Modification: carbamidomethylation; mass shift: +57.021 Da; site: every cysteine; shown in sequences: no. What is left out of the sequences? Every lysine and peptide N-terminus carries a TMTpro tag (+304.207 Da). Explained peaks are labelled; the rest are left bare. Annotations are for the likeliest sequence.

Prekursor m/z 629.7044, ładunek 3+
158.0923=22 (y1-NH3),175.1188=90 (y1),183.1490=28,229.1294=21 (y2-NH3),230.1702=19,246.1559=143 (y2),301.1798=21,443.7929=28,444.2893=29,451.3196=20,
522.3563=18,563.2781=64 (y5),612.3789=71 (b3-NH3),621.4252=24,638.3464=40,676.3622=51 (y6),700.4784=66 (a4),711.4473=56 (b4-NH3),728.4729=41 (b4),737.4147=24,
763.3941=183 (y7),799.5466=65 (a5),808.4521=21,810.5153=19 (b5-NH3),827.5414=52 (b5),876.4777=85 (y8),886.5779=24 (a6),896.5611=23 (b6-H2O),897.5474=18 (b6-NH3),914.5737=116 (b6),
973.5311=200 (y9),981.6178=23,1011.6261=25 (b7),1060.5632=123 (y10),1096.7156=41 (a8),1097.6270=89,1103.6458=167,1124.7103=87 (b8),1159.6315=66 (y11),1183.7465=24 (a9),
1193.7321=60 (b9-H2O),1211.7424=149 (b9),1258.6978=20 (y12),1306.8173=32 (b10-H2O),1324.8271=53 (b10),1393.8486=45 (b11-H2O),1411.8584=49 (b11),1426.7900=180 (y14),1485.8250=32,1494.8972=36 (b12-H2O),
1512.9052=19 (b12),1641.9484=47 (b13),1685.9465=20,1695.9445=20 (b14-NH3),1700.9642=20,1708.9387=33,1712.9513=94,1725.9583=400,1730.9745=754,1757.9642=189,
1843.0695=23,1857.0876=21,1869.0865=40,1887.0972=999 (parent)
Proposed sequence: RPAVVSPLSLSTEAR
Posterior probability: 99%
Runners-up: n/a
Modifications: only the fixed ones; Formula: C76[13C]7H144N22[15N]2O25; Monoisotopic mass: 1886.0910 Da; Precursor error: +0.2 ppm; Intensity explained: 62%; Cleavages seen: 13 of 14; Order not fixed by the main ion series: P2-A3

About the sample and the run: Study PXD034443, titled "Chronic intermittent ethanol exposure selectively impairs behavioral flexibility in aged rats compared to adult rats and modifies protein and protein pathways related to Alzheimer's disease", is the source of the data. Species: Rattus norvegicus. Enzymatic digestion was performed using trypsin. Recorded on Q Exactive HF.